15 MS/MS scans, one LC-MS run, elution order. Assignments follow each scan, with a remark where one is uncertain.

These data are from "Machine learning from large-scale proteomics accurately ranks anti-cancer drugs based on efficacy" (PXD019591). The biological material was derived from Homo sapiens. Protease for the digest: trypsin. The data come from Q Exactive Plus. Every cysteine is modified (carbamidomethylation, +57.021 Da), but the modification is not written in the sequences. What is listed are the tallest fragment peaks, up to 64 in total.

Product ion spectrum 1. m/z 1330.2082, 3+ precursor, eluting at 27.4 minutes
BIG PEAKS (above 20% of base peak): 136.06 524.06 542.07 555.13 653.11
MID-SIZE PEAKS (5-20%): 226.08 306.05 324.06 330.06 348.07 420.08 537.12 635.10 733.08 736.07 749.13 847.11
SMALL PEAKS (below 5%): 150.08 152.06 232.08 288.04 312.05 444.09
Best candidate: no confident match
Precursor neutral mass: 3987.603 Da

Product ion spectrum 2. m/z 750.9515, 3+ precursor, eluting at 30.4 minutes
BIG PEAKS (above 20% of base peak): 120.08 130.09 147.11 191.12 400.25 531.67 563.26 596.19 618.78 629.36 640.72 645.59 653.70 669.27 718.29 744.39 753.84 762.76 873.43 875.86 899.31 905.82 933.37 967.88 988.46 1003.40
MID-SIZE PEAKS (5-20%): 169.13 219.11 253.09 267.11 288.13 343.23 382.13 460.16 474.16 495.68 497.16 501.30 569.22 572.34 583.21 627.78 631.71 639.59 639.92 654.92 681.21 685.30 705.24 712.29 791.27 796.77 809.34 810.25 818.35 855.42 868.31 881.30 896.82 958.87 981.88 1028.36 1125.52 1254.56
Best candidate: no reliable match
Precursor neutral mass: 2249.833 Da

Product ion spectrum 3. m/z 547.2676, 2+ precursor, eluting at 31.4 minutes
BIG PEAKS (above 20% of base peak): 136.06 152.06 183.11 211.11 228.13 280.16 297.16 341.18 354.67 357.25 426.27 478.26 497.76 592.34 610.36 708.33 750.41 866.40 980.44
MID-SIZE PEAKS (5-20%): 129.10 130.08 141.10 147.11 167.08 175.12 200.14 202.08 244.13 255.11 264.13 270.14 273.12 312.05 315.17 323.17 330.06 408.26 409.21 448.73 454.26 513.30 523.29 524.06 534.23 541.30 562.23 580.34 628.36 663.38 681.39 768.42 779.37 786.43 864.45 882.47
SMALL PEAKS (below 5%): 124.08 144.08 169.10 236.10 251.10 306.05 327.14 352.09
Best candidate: INSAPSS(ph)PIK
Conf.: very likely, 95%
Not ruled out: n/a
Theoretical neutral mass: 1092.5216 Da
Explained intensity: 48%
Source protein: Transcription factor E2F8 (E2F8, A0AVK6)
Protein positions: 411-420
Precursor neutral mass: 1092.521 Da
Order taken from the database: P5-S7, P8-I9
Fragment annotation:
- 147.11: y1
- 357.25: y3
- 708.33: y6
- 354.67: y6^2
- 779.37: y7
- 866.40: y8
- 980.44: y9
- 228.13: b2
- 315.17: b3
- 129.10: y1-H2O
- 130.08: y1-NH3
- 426.27: y4-H3PO4
- 513.30: y5-H3PO4
- 610.36: y6-H3PO4
- 681.39: y7-H3PO4
- 768.42: y8-H3PO4
- 882.47: y9-H3PO4
- 211.11: b2-NH3
- 297.16: b3-H2O
- 200.14: a2
- 141.10: int. AP-CO
- 169.10: int. AP
- 202.08: int. NS
- 255.11: int. NSA-H2O
- 273.12: int. NSA
- 352.09: int. PSS(ph)
- 562.23: int. PSS(ph)PI

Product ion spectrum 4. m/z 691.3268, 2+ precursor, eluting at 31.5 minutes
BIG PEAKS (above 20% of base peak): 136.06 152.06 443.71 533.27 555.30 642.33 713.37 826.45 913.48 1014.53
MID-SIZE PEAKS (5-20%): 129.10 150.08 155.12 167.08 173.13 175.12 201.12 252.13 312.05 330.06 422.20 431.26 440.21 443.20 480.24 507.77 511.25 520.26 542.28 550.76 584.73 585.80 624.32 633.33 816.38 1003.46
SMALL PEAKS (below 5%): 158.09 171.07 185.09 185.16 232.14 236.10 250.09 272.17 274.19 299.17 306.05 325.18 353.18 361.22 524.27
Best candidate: LSS(ph)TSLASGHSVR
Conf.: near certain, 99%
Not ruled out: n/a
Theoretical neutral mass: 1380.6399 Da
Explained intensity: 39%
Source protein: Serine/threonine-protein kinase D2 (PRKD2, Q9BZL6)
Protein positions: 196-208
Precursor neutral mass: 1380.639 Da
Order taken from the database: L1-S2, G9-H10
Fragment annotation:
- 175.12: y1
- 274.19: y2
- 361.22: y3
- 555.30: y5
- 642.33: y6
- 713.37: y7
- 826.45: y8
- 913.48: y9
- 1014.53: y10
- 507.77: y10^2
- 201.12: b2
- 158.09: y1-NH3
- 624.32: y6-H2O
- 542.28: y11-H3PO4^2
- 585.80: y12-H3PO4^2
- 173.13: a2

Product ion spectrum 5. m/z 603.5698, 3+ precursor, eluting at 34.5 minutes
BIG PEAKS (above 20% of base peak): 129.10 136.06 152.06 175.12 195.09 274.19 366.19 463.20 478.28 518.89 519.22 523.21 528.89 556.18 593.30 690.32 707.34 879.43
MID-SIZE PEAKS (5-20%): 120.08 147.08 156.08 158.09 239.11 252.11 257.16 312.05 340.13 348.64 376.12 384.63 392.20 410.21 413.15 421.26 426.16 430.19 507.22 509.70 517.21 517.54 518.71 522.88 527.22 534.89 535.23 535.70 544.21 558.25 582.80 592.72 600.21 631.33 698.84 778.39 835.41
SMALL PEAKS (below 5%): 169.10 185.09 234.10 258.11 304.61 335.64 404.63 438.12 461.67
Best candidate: unassigned
Precursor neutral mass: 1807.688 Da

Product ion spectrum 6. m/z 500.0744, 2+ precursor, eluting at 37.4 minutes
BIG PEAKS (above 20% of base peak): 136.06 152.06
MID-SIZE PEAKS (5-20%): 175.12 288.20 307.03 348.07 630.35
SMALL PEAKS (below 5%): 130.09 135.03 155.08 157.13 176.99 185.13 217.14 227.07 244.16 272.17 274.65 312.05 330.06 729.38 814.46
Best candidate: unidentified
Precursor neutral mass: 998.134 Da

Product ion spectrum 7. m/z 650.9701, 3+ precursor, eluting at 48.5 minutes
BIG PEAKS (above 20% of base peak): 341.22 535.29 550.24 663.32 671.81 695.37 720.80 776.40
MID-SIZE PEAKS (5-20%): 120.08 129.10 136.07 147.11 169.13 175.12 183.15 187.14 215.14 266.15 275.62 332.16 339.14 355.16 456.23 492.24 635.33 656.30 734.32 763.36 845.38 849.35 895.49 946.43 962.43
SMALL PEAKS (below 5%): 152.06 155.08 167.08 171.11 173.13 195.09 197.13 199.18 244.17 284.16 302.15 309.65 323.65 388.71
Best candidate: HGSGPNIILTGDSS(ph)PGFSK
Conf.: toss-up, 45%
Not ruled out: HGSGPNIILT(ph)GDSSPGFSK, long shot, 30%; HGSGPNIILTGDS(ph)SPGFSK, long shot, 15%
Source protein: CREB-regulated transcription coactivator 2 (CRTC2, Q53ET0)
Protein positions: 611-629
Precursor neutral mass: 1949.888 Da
Fragment annotation (top candidate):
- 147.11: y1
- 535.29: y5
- 195.09: b2
- 339.14: b4
- 550.24: b6
- 275.62: b6^2
- 663.32: b7
- 332.16: b7^2
- 776.40: b8
- 388.71: b8^2
- 129.10: y1-H2O
- 323.65: b7-NH3^2
- 635.33: a7
- 155.08: int. GP
- 187.14: int. LT-CO
- 197.13: int. LT-H2O
- 215.14: int. LT
- 302.15: int. PGF
- 341.22: int. NII
- 120.08: immonium F

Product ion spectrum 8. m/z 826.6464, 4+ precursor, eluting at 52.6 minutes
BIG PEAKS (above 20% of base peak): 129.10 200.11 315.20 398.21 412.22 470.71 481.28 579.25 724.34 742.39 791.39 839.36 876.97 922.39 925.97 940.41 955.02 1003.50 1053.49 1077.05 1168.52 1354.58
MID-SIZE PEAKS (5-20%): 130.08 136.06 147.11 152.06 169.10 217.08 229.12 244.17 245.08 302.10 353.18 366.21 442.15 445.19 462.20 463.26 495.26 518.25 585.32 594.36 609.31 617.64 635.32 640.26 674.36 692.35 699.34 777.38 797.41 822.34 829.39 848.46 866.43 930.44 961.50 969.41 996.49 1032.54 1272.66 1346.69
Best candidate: no confident match
Precursor neutral mass: 3302.556 Da

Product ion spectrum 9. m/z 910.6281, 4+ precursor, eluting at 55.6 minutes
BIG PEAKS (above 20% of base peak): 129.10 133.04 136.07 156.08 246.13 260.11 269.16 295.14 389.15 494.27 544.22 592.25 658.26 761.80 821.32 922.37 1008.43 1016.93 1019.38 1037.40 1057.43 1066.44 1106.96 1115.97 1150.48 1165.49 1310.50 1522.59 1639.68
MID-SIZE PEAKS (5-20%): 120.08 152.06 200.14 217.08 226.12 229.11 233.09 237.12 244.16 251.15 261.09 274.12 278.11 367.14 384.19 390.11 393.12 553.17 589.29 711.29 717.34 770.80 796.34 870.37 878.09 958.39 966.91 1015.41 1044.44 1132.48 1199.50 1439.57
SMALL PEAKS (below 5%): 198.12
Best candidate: unknown
Precursor neutral mass: 3638.483 Da

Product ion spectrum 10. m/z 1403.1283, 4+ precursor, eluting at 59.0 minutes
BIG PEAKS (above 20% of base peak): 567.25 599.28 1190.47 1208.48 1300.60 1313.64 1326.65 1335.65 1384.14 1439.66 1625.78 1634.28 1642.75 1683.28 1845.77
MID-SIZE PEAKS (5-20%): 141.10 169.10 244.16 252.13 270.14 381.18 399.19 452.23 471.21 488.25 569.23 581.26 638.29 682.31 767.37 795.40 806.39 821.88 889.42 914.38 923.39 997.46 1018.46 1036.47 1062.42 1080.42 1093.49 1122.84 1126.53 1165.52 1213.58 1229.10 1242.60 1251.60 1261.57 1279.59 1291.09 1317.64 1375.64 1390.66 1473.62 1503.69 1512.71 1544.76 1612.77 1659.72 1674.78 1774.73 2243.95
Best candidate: unknown
Precursor neutral mass: 5608.484 Da

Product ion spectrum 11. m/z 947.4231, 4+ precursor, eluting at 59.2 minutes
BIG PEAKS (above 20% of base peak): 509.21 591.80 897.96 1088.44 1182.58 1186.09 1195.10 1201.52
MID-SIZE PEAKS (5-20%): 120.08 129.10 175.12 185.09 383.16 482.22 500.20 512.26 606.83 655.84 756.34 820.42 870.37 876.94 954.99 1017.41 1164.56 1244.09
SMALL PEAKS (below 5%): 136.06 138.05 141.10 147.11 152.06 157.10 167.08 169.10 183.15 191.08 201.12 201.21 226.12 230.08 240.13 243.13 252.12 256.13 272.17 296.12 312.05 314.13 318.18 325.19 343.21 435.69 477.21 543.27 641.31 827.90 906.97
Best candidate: HNLFEDNM(ox)ALPS(ph)ESVS(ph)SLTDLKPPTGSNQASPAR
Conf.: long shot, 20%
Not ruled out: HNLFEDNM(ox)ALPSES(ph)VS(ph)SLTDLKPPTGSNQASPAR, long shot, 20%; HNLFEDNM(ox)ALPSES(ph)VSS(ph)LTDLKPPTGSNQASPAR, long shot, 20%; HNLFEDNM(ox)ALPS(ph)ESVSS(ph)LTDLKPPTGSNQASPAR, long shot, 20%; something unlisted, long shot, 20%
Source protein: Protein Niban 1 (NIBAN1, Q9BZQ8)
Protein positions: 566-599
Precursor neutral mass: 3785.663 Da
Fragment annotation (top candidate):
- 175.12: y1
- 343.21: y3
- 543.27: y11^2
- 1182.58: y12
- 591.80: y12^2
- 655.84: y13^2
- 820.42: y16^2
- 512.26: b4
- 641.31: b5
- 870.37: b7
- 435.69: b7^2
- 1017.41: b8
- 509.21: b8^2
- 1088.44: b9
- 1201.52: b10
- 1164.56: y12-H2O
- 954.99: y19-H3PO4^2
- 500.20: b8-H2O^2
- 141.10: int. PA-CO
- 157.10: int. SP-CO
- 167.08: int. SP-H2O
- 169.10: int. PA
- 185.09: int. SP
- 201.12: int. SL
- 230.08: int. DN
- 120.08: immonium F

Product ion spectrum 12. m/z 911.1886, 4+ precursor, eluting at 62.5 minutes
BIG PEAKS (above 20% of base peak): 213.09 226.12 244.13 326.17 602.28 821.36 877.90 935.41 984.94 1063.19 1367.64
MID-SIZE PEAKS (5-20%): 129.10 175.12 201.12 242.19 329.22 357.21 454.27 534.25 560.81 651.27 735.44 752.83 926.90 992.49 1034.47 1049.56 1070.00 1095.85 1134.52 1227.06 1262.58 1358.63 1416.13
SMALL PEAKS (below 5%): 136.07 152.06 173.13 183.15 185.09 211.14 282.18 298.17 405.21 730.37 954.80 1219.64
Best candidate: none found
Precursor neutral mass: 3640.725 Da

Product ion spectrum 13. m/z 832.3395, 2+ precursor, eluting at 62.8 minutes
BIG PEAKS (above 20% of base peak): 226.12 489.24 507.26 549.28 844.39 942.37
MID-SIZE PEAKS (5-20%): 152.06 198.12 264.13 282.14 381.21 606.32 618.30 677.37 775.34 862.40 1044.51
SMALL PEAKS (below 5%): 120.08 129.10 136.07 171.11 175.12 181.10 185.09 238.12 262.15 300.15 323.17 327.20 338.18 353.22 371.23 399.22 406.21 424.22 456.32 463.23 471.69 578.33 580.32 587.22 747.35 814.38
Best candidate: unidentified
Precursor neutral mass: 1662.664 Da

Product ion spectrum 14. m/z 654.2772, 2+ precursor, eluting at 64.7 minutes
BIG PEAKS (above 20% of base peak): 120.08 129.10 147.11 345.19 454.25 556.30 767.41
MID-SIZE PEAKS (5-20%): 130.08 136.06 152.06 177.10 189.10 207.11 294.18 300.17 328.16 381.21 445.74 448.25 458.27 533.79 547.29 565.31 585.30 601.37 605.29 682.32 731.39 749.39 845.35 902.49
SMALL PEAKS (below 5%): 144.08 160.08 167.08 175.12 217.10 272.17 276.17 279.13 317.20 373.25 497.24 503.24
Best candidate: not identified
Precursor neutral mass: 1306.540 Da

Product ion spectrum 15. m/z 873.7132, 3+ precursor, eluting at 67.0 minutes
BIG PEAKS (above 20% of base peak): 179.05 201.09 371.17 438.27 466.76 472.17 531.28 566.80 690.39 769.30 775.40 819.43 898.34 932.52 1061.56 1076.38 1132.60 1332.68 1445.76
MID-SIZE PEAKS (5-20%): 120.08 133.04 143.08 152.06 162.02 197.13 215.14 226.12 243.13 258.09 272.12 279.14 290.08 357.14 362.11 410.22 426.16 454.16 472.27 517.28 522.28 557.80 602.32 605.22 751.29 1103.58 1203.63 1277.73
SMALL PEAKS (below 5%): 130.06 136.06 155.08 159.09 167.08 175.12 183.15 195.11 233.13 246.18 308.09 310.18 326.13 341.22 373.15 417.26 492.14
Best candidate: RFLSSVELEAAELPGSDDLS(ph)DEC
Conf.: likely, 80%
Not ruled out: RFLSSVELEAAELPGS(ph)DDLSDEC, long shot, 20%
Source protein: Refilin-B (RFLNB, Q8N5W9)
Protein positions: 192-214
Precursor neutral mass: 2618.118 Da
Fragment annotation (top candidate):
- 179.05: y1
- 308.09: y2
- 417.26: b3
- 690.39: b6
- 819.43: b7
- 410.22: b7^2
- 932.52: b8
- 466.76: b8^2
- 1061.56: b9
- 531.28: b9^2
- 1132.60: b10
- 566.80: b10^2
- 1203.63: b11
- 602.32: b11^2
- 1332.68: b12
- 1445.76: b13
- 290.08: y2-H2O
- 492.14: y4-H3PO4
- 605.22: y5-H3PO4
- 1076.38: y10-H3PO4
- 522.28: b9-H2O^2
- 557.80: b10-H2O^2
- 143.08: int. AA
- 155.08: int. PG
- 201.09: int. EA
- 215.14: int. EL-CO
- 243.13: int. EL
- 272.12: int. EAA
- 357.14: int. PGSD
- 472.17: int. PGSDD
- 120.08: immonium F
- 133.04: immonium C(cam)